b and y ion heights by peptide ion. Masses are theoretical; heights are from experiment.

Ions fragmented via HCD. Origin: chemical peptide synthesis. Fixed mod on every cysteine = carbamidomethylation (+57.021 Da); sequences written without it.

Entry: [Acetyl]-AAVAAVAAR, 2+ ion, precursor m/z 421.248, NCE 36
(175.12, 25) (y1)
(185.09, 29) (b2)
(246.16, 5) (y2)
(284.16, 27) (b3)
(317.19, 10) (y3)
(355.20, 10) (b4)
(416.26, 17) (y4)
(426.23, 2) (b5)
(487.30, 43) (y5)
(558.34, 100) (y6)
(596.34, 1) (b7)
(657.40, 13) (y7)
(728.44, 3) (y8)

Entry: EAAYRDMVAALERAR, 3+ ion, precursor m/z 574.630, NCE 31
(175.12, 53) (y1)
(201.09, 27) (b2)
(201.63, 76) (y3 2+)
(246.16, 14) (y2)
(266.15, 4) (y4 2+)
(272.12, 12) (b3)
(322.70, 8) (y5 2+)
(358.21, 18) (y6 2+)
(393.73, 20) (y7 2+)
(402.26, 8) (y3)
(419.18, 6) (b7 2+)
(443.27, 8) (y8 2+)
(468.72, 12) (b8 2+)
(504.23, 12) (b9 2+)
(508.79, 100) (y9 2+)
(531.30, 14) (y4)
(539.75, 2) (b10 2+)
(566.30, 78) (y10 2+)
(591.29, 8) (b5)
(644.38, 14) (y5)
(706.32, 39) (b6)
(715.42, 14) (y6)
(725.88, 6) (y12 2+)
(738.87, 24) (b13 2+)
(761.40, 14) (y13 2+)
(774.39, 29) (b14 2+)
(786.46, 12) (y7)
(796.92, 6) (y14 2+)
(837.36, 27) (b7)
(936.42, 14) (b8)
(1007.46, 12) (b9)
(1078.50, 14) (b10)
(1320.63, 8) (b12)

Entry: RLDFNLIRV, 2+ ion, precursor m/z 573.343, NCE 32
(118.09, 3) (y1)
(270.19, 8) (b2)
(274.19, 7) (y2)
(323.67, 5) (b5 2+)
(380.21, 7) (b6 2+)
(385.22, 100) (b3)
(387.27, 5) (y3)
(514.80, 50) (b8 2+)
(532.29, 10) (b4)
(614.40, 8) (y5)
(646.33, 47) (b5)
(759.41, 75) (b6)
(761.47, 91) (y6)
(872.50, 39) (b7)
(876.49, 31) (y7)
(989.58, 28) (y8)

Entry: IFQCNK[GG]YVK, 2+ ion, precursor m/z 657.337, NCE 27
(147.11, 25) (y1)
(246.18, 12) (y2)
(261.16, 35) (b2)
(389.22, 14) (b3)
(409.24, 13) (y3)
(463.23, 2) (y6 2+)
(527.26, 43) (y7 2+)
(549.25, 2) (b4)
(584.28, 2) (b8 2+)
(600.80, 88) (y8 2+)
(651.38, 10) (y4)
(663.29, 2) (b5)
(765.43, 22) (y5)
(905.43, 5) (b6)
(925.46, 87) (y6)
(1053.51, 100) (y7)
(1068.49, 6) (b7)
(1167.56, 13) (b8)
(1200.58, 24) (y8)

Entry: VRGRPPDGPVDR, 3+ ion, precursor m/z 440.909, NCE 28
(175.12, 40) (y1)
(389.72, 100) (b7 2+)
(533.28, 13) (y10 2+)
(543.29, 33) (y5)
(573.80, 47) (b11 2+)

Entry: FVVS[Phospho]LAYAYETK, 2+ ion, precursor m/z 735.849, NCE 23
(147.11, 18) (y1)
(247.14, 88) (b2)
(248.16, 22) (y2)
(346.21, 21) (b3)
(377.20, 26) (y3)
(540.27, 34) (y4)
(611.30, 46) (y5)
(612.78, 84) (y10 2+)
(626.29, 14) (b5)
(697.33, 22) (b6)
(774.37, 93) (y6)
(845.40, 100) (y7)
(958.49, 16) (y8)
(1125.49, 50) (y9)
(1223.54, 8) (b10)
(1224.55, 50) (y10)

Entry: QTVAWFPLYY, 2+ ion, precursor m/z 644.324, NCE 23
(182.08, 60) (y1)
(345.14, 84) (y2)
(400.22, 8) (b4)
(555.28, 40) (y4)
(586.30, 16) (b5)
(702.35, 33) (y5)
(733.37, 36) (b6)
(943.50, 100) (b8)
(1106.57, 20) (b9)

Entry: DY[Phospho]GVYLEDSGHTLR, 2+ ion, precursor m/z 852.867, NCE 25
(175.12, 12) (y1)
(288.20, 2) (y2)
(359.06, 18) (b2)
(389.25, 10) (y3)
(416.09, 42) (b3)
(515.15, 58) (b4)
(583.33, 12) (y5)
(595.79, 14) (y10 2+)
(645.33, 6) (y11 2+)
(670.36, 25) (y6)
(673.84, 29) (y12 2+)
(678.22, 19) (b5)
(785.39, 26) (y7)
(791.30, 12) (b6)
(795.35, 23) (y13 2+)
(914.43, 64) (y8)
(920.34, 5) (b7)
(1027.52, 63) (y9)
(1035.37, 5) (b8)
(1190.58, 100) (y10)
(1289.65, 4) (y11)
(1316.48, 3) (b11)
(1346.67, 4) (y12)